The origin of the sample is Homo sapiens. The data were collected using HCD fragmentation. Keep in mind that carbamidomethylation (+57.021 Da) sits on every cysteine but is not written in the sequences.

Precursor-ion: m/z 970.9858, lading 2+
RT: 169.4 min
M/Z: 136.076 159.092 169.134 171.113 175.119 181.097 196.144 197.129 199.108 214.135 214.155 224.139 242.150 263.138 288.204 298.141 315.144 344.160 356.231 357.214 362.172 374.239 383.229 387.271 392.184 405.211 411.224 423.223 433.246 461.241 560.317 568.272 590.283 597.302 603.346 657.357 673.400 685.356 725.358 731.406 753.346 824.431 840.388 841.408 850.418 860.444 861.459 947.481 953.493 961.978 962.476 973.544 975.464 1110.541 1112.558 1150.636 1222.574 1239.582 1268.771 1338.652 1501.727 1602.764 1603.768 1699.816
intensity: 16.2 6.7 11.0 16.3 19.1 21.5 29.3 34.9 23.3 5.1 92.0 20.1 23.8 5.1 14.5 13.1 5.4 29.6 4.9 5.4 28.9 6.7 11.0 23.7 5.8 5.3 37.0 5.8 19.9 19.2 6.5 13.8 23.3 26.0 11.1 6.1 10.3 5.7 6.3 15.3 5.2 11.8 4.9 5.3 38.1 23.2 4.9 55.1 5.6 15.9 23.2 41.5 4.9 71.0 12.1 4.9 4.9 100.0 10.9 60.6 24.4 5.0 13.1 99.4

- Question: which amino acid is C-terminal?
  Arginine, R.

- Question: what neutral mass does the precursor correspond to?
  A neutral mass of 1939.957 Da follows from (m/z − 1.00728) × 2.

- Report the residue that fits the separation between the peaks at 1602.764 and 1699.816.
  Gap: 97.052 | Match: proline (P) | Residue mass: 97.053

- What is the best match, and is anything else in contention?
  QIPTYVEYSEQTDVLR (very strong)

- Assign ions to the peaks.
  y(1) (175.119) | y(2) (288.204) | y(3) (387.271) | y(5) (603.346) | y(6) (731.406) | y(7) (860.444) | y(8) (947.481) | y(9) (1110.541) | y(10) (1239.582) | y(11) (1338.652) | y(12) (1501.727) | y(13) (1602.764) | y(14) (1699.816) | y(14)^2+ (850.418) | b(2) (242.150) | y(14)-18^2+ (841.408) | b(2)-18 (224.139) | b(4)-17 (423.223) | b(6)-17 (685.356) | a(2) (214.155) | precursor-18^2+ (961.978) | precursor-17^2+ (962.476) | int. PT-28 (171.113) | int. PT-18 (181.097) | int. PT (199.108) | int. YV (263.138) | int. PTY-18 (344.160) | int. PTY (362.172) | int. YVE (392.184) | int. PTYV (461.241) | int. PTYVE (590.283) | int. PTYVEY (753.346) | imm(Y) (136.076)

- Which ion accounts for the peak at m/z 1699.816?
  The ion observed at m/z 1699.816 is y(14). It represents the last 14 residues (PTYVEYSEQTDVLR), charge 1+.